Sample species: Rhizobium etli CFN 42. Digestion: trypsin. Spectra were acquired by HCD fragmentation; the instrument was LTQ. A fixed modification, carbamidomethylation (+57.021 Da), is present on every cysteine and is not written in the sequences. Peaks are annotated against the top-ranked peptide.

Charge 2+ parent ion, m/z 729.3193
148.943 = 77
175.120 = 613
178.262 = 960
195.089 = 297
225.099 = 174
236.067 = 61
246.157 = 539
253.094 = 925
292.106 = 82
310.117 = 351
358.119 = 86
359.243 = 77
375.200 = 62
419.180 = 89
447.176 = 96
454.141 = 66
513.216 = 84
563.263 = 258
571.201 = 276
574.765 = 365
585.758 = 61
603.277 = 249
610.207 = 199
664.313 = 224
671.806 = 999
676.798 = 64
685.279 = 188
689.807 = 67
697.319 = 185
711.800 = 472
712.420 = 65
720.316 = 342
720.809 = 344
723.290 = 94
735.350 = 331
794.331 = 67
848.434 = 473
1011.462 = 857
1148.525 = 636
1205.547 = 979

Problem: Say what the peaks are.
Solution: 175.120 (y1 +R), 246.157 (y2 +A), 375.200 (y3 +E), 563.263 (y5 +GM), 664.313 (y6 +T), 735.350 (y7 +A), 848.434 (y8 +L), 1148.525 (y10 +H[+15.9949]M[+15.9949]), 574.765 (y10++), 1205.547 (y11 +G), 603.277 (y11++), 671.806 (y12++ +H), 253.094 (b2 +DH), 310.117 (b3 +G), 610.207 (b5 +H[+15.9949]M[+15.9949]), 723.290 (b6 +L), 794.331 (b7 +A), 292.106 (b3-H2O), 225.099 (a2), 697.319 (p-CH4SO++), 720.316 (p-H2O++), 720.809 (p-NH3++), 195.089 (internal-HG), 358.119 (internal-GH[+15.9949]M[+15.9949])

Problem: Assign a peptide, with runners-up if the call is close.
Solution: {"DHGH[+15.9949]M[+15.9949]LATGMEAR": "99%"}

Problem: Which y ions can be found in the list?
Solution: y1, y2, y3, y5, y6, y7, y8, y10, y11 and y12.

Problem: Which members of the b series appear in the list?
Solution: b2, b3, b5, b6 and b7.

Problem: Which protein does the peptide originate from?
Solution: Pyruvate dehydrogenase E1 component subunit alpha (pdhA1, Q2K8W7), residues 95 to 107.